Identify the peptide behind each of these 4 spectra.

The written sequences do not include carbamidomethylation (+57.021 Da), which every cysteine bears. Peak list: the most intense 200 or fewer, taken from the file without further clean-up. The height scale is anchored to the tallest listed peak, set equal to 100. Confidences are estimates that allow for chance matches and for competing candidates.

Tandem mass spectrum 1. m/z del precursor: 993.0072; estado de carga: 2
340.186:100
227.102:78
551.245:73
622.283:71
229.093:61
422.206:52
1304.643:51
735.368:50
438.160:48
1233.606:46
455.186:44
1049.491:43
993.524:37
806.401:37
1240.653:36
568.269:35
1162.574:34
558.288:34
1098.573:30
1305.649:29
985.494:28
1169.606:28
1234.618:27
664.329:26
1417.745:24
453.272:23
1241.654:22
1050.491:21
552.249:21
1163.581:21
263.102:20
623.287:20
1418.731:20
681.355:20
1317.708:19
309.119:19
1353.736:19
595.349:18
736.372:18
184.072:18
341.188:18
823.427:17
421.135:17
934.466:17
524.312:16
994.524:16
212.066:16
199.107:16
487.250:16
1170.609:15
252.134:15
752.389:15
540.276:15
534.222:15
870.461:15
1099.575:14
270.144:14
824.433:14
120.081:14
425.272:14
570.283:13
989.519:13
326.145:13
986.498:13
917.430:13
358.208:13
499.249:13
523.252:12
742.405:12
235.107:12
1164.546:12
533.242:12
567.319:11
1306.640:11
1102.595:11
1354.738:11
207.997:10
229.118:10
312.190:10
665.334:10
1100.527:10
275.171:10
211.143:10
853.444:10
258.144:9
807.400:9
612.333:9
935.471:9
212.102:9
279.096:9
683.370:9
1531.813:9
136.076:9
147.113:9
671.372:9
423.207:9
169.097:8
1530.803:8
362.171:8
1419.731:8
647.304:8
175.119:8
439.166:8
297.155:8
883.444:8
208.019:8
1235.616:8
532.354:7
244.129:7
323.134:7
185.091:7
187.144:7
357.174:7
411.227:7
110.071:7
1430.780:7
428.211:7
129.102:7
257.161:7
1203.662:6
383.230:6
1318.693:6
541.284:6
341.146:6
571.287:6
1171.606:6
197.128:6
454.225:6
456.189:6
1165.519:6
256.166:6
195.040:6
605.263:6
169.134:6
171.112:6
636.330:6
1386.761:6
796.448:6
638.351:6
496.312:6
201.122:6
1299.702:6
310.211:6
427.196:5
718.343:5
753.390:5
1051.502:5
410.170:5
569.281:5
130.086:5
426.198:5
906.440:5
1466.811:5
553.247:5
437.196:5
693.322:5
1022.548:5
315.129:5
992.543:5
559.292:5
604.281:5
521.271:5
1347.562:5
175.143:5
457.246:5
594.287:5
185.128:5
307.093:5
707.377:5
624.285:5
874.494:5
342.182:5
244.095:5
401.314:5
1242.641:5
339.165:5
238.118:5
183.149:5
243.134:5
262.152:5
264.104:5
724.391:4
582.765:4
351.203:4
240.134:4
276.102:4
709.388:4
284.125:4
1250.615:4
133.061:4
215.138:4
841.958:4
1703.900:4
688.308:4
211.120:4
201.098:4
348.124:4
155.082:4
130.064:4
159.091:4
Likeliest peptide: NNPELLAAIDQAIAEM[+15.9949]QK [confident, 99%]
Assignments:
129.102,y_1-H2O
130.086,y_1-NH3
147.113,y_1
185.128,int. LA
199.107,int. PE-CO
201.098,a_2
201.122,int. ID-CO
212.066,b_2-NH3
212.102,int. NP
215.138,int. EL-CO
227.102,int. PE
229.093,b_2
229.118,int. ID
243.134,int. EL
256.166,int. LAA
257.161,y_2-H2O
258.144,y_2-NH3
275.171,y_2
276.102,int. M[+15.9949]Q
309.119,b_3-NH3
315.129,int. DQA
323.134,int. NPE-H2O
326.145,b_3
340.186,int. PEL
341.146,int. NPE
341.188,int. PEL iso1
348.124,int. AEM[+15.9949]
357.174,int. IDQ
358.208,y_3-CH4SO
422.206,y_3
423.207,y_3 iso1
428.211,int. AIDQ
438.160,b_4-NH3
439.166,b_4-NH3 iso1
453.272,int. PELL
454.225,int. NPEL
455.186,b_4
456.189,b_4 iso1
487.250,y_4-CH4SO
533.242,y_4-H2O
534.222,y_4-NH3
540.276,a_5
541.284,a_5 iso1
551.245,y_4
552.249,y_4 iso1
558.288,y_5-CH4SO
559.292,y_5-CH4SO iso1
568.269,b_5
604.281,y_5-H2O
605.263,y_5-NH3
622.283,y_5
623.287,y_5 iso1
624.285,y_5 iso2
664.329,b_6-NH3
665.334,b_6-NH3 iso1
671.372,y_6-CH4SO
681.355,b_6
718.343,y_6-NH3
735.368,y_6
736.372,y_6 iso1
742.405,y_7-CH4SO
752.389,b_7
753.390,b_7 iso1
806.401,y_7
807.400,y_7 iso1
823.427,b_8
824.433,b_8 iso1
870.461,y_8-CH4SO
917.430,y_8-NH3
934.466,y_8
935.471,y_8 iso1
985.494,y_9-CH4SO
986.498,y_9-CH4SO iso1
1049.491,y_9
1050.491,y_9 iso1
1051.502,y_9 iso2
1098.573,y_10-CH4SO
1099.575,y_10-CH4SO iso1
1162.574,y_10
1163.581,y_10 iso1
1169.606,y_11-CH4SO
1170.609,y_11-CH4SO iso1
1171.606,y_11-CH4SO iso2
1233.606,y_11
1234.618,y_11 iso1
1235.616,y_11 iso2
1240.653,y_12-CH4SO
1241.654,y_12-CH4SO iso1
1304.643,y_12
1305.649,y_12 iso1
1353.736,y_13-CH4SO
1354.738,y_13-CH4SO iso1
1417.745,y_13
1466.811,y_14-CH4SO
1530.803,y_14
1531.813,y_14 iso1

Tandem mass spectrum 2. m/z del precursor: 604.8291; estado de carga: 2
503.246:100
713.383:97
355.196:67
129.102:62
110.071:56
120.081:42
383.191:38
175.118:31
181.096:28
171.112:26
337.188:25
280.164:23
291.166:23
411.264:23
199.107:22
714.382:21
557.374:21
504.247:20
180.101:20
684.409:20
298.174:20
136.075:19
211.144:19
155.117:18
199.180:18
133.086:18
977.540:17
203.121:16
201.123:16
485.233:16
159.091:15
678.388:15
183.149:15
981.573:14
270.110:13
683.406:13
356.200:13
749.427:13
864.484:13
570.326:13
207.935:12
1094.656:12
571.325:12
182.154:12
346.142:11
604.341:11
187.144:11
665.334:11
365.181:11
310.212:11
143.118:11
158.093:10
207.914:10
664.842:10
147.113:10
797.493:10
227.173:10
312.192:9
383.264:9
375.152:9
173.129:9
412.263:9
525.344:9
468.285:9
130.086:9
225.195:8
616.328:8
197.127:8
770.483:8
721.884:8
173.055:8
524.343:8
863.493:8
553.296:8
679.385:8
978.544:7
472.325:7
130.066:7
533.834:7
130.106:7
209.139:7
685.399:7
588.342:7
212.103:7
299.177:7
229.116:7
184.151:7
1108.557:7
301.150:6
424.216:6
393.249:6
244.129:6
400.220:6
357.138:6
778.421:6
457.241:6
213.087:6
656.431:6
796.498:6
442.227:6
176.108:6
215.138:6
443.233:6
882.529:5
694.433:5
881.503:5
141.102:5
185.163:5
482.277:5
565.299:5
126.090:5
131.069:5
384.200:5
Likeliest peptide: [-17.0265]-QGTLIPLPDGSK [confident, 98%]
Assignments:
129.102,y_1-H2O
130.086,y_1-NH3
130.106,y_1-H2O iso1
147.113,y_1
270.110,b_3
291.166,y_3
355.196,a_4
356.200,a_4 iso1
357.138,int. PDGS
365.181,b_4-H2O
383.191,b_4
485.233,y_5-H2O
503.246,y_5
504.247,y_5 iso1
616.328,y_6
713.383,y_7
714.382,y_7 iso1

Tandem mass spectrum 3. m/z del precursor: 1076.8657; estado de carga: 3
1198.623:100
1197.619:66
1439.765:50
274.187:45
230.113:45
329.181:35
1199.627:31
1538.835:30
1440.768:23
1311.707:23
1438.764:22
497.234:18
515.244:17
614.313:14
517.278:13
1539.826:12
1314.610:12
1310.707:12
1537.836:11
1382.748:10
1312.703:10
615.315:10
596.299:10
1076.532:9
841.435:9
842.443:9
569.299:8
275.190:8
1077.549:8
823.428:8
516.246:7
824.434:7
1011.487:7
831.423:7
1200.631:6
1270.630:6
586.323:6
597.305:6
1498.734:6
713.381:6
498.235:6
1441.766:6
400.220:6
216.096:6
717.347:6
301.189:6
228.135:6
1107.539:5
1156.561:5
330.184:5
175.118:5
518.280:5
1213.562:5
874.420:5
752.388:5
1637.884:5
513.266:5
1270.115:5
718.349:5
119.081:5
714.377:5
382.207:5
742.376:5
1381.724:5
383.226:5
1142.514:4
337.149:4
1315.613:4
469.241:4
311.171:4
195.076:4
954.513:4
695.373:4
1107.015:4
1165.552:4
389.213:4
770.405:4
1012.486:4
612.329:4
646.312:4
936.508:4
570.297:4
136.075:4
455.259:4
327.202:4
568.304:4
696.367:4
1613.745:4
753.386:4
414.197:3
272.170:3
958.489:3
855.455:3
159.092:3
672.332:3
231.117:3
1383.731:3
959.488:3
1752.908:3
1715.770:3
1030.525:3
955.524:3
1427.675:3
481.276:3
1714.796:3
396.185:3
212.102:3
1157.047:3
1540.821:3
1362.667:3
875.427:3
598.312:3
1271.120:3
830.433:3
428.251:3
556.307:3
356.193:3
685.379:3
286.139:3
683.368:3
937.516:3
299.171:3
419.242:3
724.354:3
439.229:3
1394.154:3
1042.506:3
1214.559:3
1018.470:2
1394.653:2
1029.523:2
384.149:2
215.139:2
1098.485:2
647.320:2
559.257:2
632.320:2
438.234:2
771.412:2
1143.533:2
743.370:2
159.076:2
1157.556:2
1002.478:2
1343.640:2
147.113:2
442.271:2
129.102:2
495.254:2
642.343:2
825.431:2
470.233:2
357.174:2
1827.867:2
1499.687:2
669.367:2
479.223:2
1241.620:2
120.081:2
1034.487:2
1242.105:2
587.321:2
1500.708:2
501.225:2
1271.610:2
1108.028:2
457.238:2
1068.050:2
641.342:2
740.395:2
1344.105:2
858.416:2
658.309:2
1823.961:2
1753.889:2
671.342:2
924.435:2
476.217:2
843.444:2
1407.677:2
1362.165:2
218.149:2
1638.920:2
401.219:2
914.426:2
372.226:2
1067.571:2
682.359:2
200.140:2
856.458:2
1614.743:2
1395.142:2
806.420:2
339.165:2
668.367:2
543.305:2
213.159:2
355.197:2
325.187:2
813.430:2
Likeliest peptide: TQVLTM[+15.9949]GGLVEQQLTDAITAMHNQDGELAK [confident, 99%]
Assignments:
129.102,y_1-H2O
147.113,y_1
200.140,y_2-H2O
212.102,b_2-H2O
218.149,y_2
228.135,int. GGL
230.113,b_2
231.117,b_2 iso1
301.189,a_3
311.171,b_3-H2O
327.202,int. GGLV
329.181,b_3
330.184,b_3 iso1
339.165,int. VEQ-H2O
357.174,int. VEQ
442.271,b_4
497.234,y_9-H2O 2+
543.305,b_5
614.313,y_6-H2O
615.315,y_6-H2O iso1
632.320,y_6
672.332,b_6-H2O
683.368,b_7-CH4SO
740.395,b_8-CH4SO
742.376,y_7-H2O
874.420,y_8
875.427,y_8 iso1
914.426,y_17 2+
1011.487,y_9
1012.486,y_9 iso1
1042.506,y_19 2+
1107.015,y_20 2+
1142.514,y_10
1156.561,y_21 2+
1213.562,y_11
1214.559,y_11 iso1
1241.620,y_23 2+
1270.115,y_24 2+
1314.610,y_12
1315.613,y_12 iso1
1343.640,y_25 2+
1362.165,y_26-CH4SO 2+
1362.667,y_26-CH4SO 2+ iso1
1394.154,y_26 2+
1394.653,y_26 2+ iso1
1427.675,y_13
1498.734,y_14
1613.745,y_15
1614.743,y_15 iso1
1714.796,y_16
1827.867,y_17

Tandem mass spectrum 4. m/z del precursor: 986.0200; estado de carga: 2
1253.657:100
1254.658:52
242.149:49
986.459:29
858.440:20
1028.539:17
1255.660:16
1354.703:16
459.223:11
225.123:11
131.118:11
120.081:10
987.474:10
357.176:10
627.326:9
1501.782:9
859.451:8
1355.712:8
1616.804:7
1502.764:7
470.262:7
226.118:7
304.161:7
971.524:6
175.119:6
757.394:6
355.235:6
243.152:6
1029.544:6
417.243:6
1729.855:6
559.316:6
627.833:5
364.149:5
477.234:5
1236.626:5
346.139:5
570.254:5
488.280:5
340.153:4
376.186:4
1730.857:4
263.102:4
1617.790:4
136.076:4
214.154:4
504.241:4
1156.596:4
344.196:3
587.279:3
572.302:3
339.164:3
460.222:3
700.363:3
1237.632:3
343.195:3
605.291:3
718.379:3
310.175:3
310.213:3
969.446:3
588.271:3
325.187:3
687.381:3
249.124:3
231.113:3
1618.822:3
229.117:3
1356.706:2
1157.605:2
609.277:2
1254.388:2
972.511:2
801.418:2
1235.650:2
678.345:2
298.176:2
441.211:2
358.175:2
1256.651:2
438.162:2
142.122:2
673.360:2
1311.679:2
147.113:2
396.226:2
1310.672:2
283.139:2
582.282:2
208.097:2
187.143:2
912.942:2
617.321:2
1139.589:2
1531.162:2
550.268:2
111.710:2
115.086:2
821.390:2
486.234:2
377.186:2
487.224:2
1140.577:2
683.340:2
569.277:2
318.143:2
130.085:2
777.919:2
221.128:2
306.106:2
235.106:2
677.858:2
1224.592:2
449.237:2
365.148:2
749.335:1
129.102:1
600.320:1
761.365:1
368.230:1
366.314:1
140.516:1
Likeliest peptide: IQLDFTPQGLGNQAAIER [confident, 99%]
Assignments:
120.081,Imm-F
175.119,y_1
214.154,a_2
221.128,int. FT-CO
225.123,b_2-NH3
226.118,int. PQ
229.117,int. LD
231.113,int. FT-H2O
235.106,int. DF-CO
242.149,b_2
243.152,b_2 iso1
249.124,int. FT
263.102,int. DF
283.139,int. PQG
304.161,y_2
346.139,int. DFT-H2O
355.235,b_3
357.176,int. QLD
364.149,int. DFT
376.186,int. LDF
377.186,int. LDF iso1
396.226,int. PQGL
417.243,y_3
470.262,b_4
477.234,int. LDFT
488.280,y_4
504.241,int. QLDF
559.316,y_5
617.321,b_5
627.326,y_12 2+
627.833,y_12 2+ iso1
677.858,y_13 2+
687.381,y_6
700.363,b_6-H2O
718.379,b_6
801.418,y_7
858.440,y_8
859.451,y_8 iso1
971.524,y_9
1028.539,y_10
1029.544,y_10 iso1
1139.589,y_11-NH3
1156.596,y_11
1157.605,y_11 iso1
1235.650,y_12-H2O
1236.626,y_12-NH3
1237.632,y_12-NH3 iso1
1253.657,y_12
1254.658,y_12 iso1
1255.660,y_12 iso2
1354.703,y_13
1355.712,y_13 iso1
1356.706,y_13 iso2
1501.782,y_14
1616.804,y_15
1729.855,y_16
1730.857,y_16 iso1

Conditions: Proteolysis: trypsin. Data were collected with HCD fragmentation on Q Exactive.